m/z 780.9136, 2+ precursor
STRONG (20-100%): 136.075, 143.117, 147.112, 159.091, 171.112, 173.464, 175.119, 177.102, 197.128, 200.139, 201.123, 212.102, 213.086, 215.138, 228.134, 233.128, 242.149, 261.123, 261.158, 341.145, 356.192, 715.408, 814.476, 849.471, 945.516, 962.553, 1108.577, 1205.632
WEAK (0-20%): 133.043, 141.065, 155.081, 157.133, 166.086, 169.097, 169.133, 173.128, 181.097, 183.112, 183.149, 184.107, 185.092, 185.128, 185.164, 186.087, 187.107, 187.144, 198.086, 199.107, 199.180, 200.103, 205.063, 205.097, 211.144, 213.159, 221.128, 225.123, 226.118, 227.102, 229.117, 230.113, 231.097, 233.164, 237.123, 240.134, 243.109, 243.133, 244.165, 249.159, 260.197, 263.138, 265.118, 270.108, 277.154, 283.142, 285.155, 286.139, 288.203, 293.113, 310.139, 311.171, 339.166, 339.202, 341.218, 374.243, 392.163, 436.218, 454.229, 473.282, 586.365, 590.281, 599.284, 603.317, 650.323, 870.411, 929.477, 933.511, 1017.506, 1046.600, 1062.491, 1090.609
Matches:
* AGLNPYMVEIANIR - 0.99
Elemental formula: C69H113N19O20S; Share of listed intensity explained: 29%; Backbone bonds with an ion: 10 of 13; Observed mass: 1559.813 Da
Ions assigned: 175.119 (y(1)), 288.203 (y(2)), 473.282 (y(4)), 586.365 (y(5)), 715.408 (y(6)), 814.476 (y(7)), 945.516 (y(8)), 1108.577 (y(9)), 1205.632 (y(10)), 603.317 (y(10)++), 242.149 (b(3)), 356.192 (b(4)), 339.166 (b(4)-NH3), 436.218 (b(5)-NH3), 599.284 (b(6)-NH3), 285.155 (int. GLN), 392.163 (int. PYM), 136.075 (Y immonium)

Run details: The protein sample was treated with trypsin for digestion. Acquisition: HCD on Orbitrap Fusion.